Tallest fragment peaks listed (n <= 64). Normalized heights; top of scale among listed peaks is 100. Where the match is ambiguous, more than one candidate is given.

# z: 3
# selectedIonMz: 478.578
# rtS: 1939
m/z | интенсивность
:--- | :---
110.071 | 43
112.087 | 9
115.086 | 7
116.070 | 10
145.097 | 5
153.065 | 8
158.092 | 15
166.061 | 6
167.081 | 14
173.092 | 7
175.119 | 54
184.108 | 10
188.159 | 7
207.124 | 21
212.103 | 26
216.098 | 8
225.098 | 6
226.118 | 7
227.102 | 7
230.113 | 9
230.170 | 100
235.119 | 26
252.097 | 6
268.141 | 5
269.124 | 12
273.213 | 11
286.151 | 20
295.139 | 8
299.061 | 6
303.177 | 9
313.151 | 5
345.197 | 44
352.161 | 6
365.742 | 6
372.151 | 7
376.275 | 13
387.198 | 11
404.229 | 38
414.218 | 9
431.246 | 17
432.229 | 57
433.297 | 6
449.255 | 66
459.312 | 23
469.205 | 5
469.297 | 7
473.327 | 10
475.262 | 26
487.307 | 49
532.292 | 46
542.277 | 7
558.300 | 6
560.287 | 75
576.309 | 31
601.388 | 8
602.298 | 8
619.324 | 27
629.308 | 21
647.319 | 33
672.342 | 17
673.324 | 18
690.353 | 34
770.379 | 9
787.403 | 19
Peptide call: [+229.1629]-DSQSPNTATQR, near certain, 99%
Modified residues: a TMT 6/10/11-plex tag on the N-terminus
Chemical formula: C54[13C]4H97N18[15N]O23
Share of listed intensity explained: 65%
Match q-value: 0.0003
Protein match: Transportin-2 (TNPO2, O14787)
Protein positions: 19-29
Protein's organism: Homo sapiens
Observed mass: 1432.712 Da
Annotation: 112.087 (imm(R-NH3)), 145.097 (internal-TA-CO), 158.092 (y1-NH3+), 173.092 (internal-TA), 175.119 (y1+), 184.108 (internal-PN-CO), 212.103 (internal-PN), 216.098 (internal-SQ), 230.113 (internal-TQ), 230.170 (cleaved tag), 286.151 (y2-NH3+), 295.139 (internal-QSP-H2O), 303.177 (y2+), 313.151 (internal-QSP), 345.197 (b1+), 387.198 (y3-NH3+), 404.229 (y3+), 414.218 (b2-H2O+), 432.229 (b2+), 475.262 (y4+), 532.292 (a3+), 542.277 (b3-H2O+), 558.300 (y5-H2O+), 560.287 (b3+), 576.309 (y5+), 619.324 (a4+), 629.308 (b4-H2O+), 647.319 (b4+), 672.342 (y6-H2O+), 673.324 (y6-NH3+), 690.353 (y6+), 770.379 (y7-NH3+), 787.403 (y7+)

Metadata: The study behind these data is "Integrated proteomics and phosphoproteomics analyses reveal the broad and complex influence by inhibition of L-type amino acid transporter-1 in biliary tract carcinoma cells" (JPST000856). The analysed material came from Homo sapiens. Conditions of this sample: strain: KKU-100; material: biliary tract cancer cells; extract: whole proteome. The protease here was trypsin. Spectra from Q Exactive.